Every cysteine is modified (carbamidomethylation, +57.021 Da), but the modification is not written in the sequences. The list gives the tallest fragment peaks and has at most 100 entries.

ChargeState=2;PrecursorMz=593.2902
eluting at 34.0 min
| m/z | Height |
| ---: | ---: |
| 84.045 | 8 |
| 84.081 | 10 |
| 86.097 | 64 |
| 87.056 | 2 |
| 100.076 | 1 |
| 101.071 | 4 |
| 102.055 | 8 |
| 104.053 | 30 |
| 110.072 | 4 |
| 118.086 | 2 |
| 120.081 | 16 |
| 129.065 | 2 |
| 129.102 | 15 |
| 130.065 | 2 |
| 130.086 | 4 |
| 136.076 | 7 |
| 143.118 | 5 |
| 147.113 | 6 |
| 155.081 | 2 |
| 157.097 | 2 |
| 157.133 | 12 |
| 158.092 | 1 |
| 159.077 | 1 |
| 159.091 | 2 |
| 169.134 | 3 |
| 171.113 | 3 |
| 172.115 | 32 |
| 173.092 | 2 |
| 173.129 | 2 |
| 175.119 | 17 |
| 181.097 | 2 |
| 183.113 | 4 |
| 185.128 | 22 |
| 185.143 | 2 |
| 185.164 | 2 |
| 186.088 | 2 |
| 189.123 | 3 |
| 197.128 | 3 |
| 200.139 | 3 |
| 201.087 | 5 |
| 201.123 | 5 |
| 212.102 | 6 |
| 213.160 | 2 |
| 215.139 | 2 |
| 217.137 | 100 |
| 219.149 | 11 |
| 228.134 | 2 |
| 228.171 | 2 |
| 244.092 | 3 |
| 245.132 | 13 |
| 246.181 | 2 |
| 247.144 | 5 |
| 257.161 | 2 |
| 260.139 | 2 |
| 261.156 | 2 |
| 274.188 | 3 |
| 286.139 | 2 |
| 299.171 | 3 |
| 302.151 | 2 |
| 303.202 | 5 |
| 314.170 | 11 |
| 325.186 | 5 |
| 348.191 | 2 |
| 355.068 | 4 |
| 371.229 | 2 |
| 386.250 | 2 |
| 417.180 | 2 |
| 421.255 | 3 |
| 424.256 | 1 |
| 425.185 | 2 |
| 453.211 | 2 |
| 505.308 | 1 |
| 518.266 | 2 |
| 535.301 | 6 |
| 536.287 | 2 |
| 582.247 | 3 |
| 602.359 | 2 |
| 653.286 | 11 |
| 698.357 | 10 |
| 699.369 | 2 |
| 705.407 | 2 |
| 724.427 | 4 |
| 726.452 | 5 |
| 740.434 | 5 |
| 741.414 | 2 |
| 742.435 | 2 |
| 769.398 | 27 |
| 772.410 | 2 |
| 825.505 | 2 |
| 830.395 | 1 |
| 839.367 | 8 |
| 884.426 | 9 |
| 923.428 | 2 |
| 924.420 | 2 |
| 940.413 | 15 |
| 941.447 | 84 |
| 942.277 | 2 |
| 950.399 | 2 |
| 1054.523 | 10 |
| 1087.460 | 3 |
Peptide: MIGDAYNFVR (very strong, 99%)
Formula: C53H80N14O15S; Precursor error: +0.9 ppm; Cleavages seen: 9 of 9; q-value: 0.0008; Protein: Small ribosomal subunit protein uS2 (rpsB, E6MFE3); Organism: Pseudoramibacter alactolyticus; Measured neutral mass: 1184.566 Da
Annotated peaks:
  86.097 immonium L/I
  87.056 immonium N
  104.053 immonium M
  120.081 immonium F
  136.076 immonium Y
  143.118 int(IG-CO)
  158.092 y1-NH3
  171.113 int(IG)
  175.119 y1
  217.137 a2
  219.149 int(FV-CO)
  244.092 int(GDA)
  245.132 b2
  247.144 int(FV)
  257.161 y2-NH3
  274.188 y2
  286.139 int(IGD)
  302.151 b3
  417.180 b4
  421.255 y3
  518.266 y4-NH3
  535.301 y4
  698.357 y5
  769.398 y6
  884.426 y7
  923.428 y8-H2O
  924.420 y8-NH3
  941.447 y8
  1054.523 y9

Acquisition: The study's record names Anaerostipes caccae and Pseudoramibacter alactolyticus. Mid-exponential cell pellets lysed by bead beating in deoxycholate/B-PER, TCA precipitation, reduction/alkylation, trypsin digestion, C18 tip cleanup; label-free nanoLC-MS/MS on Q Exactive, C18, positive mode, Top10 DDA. Experimental condition: material: cells; time: mid-exponential phase. Peptides were generated by digestion with trypsin. The mass spectrometer used was Q Exactive, with HCD as the fragmentation method.